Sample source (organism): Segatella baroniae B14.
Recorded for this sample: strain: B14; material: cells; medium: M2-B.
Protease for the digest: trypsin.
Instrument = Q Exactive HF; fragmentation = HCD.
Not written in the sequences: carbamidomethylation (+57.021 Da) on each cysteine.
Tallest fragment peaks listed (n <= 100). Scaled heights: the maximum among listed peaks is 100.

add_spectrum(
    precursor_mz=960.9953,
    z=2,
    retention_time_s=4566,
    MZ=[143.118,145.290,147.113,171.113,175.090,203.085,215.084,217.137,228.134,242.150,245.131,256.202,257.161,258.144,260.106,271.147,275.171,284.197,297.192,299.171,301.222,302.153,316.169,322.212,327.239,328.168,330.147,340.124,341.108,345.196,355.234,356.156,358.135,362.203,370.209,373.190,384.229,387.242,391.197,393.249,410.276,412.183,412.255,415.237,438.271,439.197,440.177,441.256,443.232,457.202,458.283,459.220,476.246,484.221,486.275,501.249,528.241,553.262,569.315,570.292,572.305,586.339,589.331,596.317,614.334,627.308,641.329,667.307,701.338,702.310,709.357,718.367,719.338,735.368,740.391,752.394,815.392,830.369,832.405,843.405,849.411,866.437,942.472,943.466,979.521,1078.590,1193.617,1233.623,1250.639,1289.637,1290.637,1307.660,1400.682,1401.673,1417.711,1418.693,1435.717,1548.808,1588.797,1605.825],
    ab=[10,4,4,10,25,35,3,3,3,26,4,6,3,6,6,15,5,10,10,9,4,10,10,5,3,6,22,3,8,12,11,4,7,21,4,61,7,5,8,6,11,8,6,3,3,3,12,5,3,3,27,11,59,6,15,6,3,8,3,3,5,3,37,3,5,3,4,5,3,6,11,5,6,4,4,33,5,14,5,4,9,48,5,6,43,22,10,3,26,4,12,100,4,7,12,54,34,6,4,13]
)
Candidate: AMLGIQGGDVLNYINSQK
Match confidence: very high, 99%
Modifications: none | Monoisotopic mass: 1919.9775 Da | Precursor error: -0.8 ppm | Explained intensity: 76% | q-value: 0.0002 | Protein's organism: Segatella baroniae | Measured neutral mass: 1919.976 Da | Order not fixed by the main ion series: A1-M2
Marked peaks:
143.118: int(LG-CO)
147.113: y1
171.113: int(LG)
175.090: a2
203.085: b2
217.137: int(ML-CO)
228.134: int(LN)
242.150: int(IQ)
245.131: int(ML)
257.161: y2-H2O
258.144: y2-NH3
275.171: y2
284.197: int(LGI)
299.171: int(GIQ)
302.153: int(MLG)
316.169: b3
345.196: a4
358.135: int(QGGD)
362.203: y3
373.190: b4
391.197: int(LNY)
412.255: int(LGIQ)
415.237: int(MLGI)
458.283: a5
459.220: y4-NH3
476.246: y4
486.275: b5
572.305: y5-NH3
586.339: a6
589.331: y5
596.317: b6-H2O
614.334: b6
709.357: y13-H2O 2+
718.367: y13 2+
735.368: y6-NH3
752.394: y6
843.405: b9
849.411: y7-NH3
866.437: y7
942.472: b10
979.521: y8
1078.590: y9
1193.617: y10
1233.623: y11-NH3
1250.639: y11
1290.637: y12-NH3
1307.660: y12
1417.711: y13-H2O
1418.693: y13-NH3
1435.717: y13
1548.808: y14
1588.797: y15-NH3
1605.825: y15